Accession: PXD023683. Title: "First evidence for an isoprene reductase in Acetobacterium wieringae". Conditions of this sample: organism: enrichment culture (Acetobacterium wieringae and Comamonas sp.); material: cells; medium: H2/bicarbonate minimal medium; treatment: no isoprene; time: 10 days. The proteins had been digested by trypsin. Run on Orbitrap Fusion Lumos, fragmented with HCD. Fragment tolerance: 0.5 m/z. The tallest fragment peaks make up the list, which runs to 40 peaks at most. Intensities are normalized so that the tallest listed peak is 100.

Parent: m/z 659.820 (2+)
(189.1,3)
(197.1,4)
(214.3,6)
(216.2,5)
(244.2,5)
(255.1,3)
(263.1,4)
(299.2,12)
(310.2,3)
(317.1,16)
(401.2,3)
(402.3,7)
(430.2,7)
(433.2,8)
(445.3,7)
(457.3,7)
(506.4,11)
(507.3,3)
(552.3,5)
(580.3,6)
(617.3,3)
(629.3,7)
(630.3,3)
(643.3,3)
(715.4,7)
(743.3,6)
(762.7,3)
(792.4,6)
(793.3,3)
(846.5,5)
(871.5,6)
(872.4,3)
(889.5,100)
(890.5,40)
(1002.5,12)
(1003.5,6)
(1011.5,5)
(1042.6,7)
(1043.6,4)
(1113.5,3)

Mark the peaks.
310.2 -> y_2+ +YK; 457.3 -> y_3+ +F; 629.3 -> y_5+ +GD; 792.4 -> y_6+ +Y; 889.5 -> y_7+ +P; 445.3 -> y_7++; 1002.5 -> y_8+ +I; 189.1 -> b_2+ +TS; 317.1 -> b_3+ +Q; 430.2 -> b_4+ +I; 871.5 -> y_7-H2O+; 1113.5 -> y_9-NH3+; 299.2 -> b_3-H2O+; 402.3 -> a_4+; 630.3 -> y_5+ M+1; 793.3 -> y_6+ M+1; 890.5 -> y_7+ M+1; 1003.5 -> y_8+ M+1

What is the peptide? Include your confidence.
{"TSQIPYGDFYK": "very strong, 99%"}